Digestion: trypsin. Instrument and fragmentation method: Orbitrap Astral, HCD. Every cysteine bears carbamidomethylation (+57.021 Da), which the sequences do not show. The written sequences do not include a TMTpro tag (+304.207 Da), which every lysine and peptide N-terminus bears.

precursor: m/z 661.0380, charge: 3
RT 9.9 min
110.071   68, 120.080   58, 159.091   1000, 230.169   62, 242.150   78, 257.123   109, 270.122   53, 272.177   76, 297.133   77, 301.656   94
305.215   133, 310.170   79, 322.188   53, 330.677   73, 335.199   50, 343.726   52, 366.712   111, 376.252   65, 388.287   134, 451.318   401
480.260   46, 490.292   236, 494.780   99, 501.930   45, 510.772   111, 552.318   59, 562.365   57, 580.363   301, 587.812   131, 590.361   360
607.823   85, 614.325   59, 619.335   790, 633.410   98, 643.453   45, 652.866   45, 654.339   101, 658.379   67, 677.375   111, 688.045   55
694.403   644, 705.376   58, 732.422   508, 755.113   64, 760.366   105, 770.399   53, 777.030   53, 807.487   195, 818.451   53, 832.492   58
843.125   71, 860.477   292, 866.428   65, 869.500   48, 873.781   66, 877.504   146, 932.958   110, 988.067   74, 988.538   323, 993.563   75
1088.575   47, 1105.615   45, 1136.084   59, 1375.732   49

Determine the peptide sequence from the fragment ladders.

Given a precursor m/z of 661.0380 and a charge of 3+, the neutral mass equals 1980.092 Da.

y series | from C-terminus | start H2O + H+ (19.018):
y1 451.318: +432.300 = K(+304.21)
y2 580.363: +129.045 = E
y3 694.403: +114.040 = N
y4 807.487: +113.084 = L/I
y5 993.563: +186.076 = W
How far from the last y ion to MH+? 987.54 = an unread stretch

b series, N-terminal residue first, counted from a proton (1.007):
b1 376.252: +375.245 = A with the terminal +304.21
b2 490.292: +114.040 = N
b3 619.335: +129.043 = E
b4 732.422: +113.087 = L/I
b5 860.477: +128.055 = Q
b6 988.538: +128.061 = Q

The matched sequence, ANELQQWINEK, has a theoretical mass of 1980.093 Da. The steps do not tell L from I, so the letters chosen there are not shown by the ladders.

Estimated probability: 99%
Interpreted peaks:
* 159.091 = imm(W)
* 242.150 = int. LQ
* 257.123 = int. QQ
* 305.215 = intact tag
* 376.252 = b(1)
* 451.318 = y(1)
* 490.292 = b(2)
* 552.318 = y(6)-H2O²⁺
* 580.363 = y(2)
* 619.335 = b(3)
* 677.375 = y(3)-NH3
* 694.403 = y(3)
* 732.422 = b(4)
* 807.487 = y(4)
* 860.477 = b(5)
* 988.538 = b(6)
* 993.563 = y(5)